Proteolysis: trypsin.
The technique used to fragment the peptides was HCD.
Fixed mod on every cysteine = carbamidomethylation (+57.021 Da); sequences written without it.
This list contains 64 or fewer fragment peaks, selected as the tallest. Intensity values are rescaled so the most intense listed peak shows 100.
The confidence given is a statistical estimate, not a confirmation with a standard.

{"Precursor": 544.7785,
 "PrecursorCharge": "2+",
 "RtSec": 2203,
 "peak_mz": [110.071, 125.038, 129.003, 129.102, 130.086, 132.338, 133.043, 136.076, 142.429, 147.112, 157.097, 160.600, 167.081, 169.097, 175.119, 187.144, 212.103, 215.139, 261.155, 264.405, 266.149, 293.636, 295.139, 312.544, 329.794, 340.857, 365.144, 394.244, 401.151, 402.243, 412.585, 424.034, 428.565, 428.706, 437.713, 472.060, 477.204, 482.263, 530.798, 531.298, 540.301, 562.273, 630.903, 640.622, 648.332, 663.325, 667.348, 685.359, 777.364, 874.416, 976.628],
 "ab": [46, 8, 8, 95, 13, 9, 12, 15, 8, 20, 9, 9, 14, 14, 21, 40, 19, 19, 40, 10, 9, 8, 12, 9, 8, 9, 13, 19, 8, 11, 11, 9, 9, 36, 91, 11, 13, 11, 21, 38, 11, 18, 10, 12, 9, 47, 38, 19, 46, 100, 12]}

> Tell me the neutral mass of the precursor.
Neutral mass: 1087.542 Da; formula: (m/z − 1.00728) × 2.

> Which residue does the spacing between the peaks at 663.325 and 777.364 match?
Delta = 114.039; match: asparagine (N) (residue mass 114.043).

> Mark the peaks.
175.12 -> y1 +R | 402.24 -> y3 +VQ | 562.27 -> y4 +C | 663.33 -> y5 +T | 777.36 -> y6 +N | 874.42 -> y7 +P | 437.71 -> y7²⁺ | 215.14 -> b2 +LT | 428.71 -> y7-H2O²⁺ | 187.14 -> a2 | 133.04 -> imm C(cam)

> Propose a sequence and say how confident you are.
LTPNTCVQR
Probability: 99%

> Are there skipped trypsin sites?
None.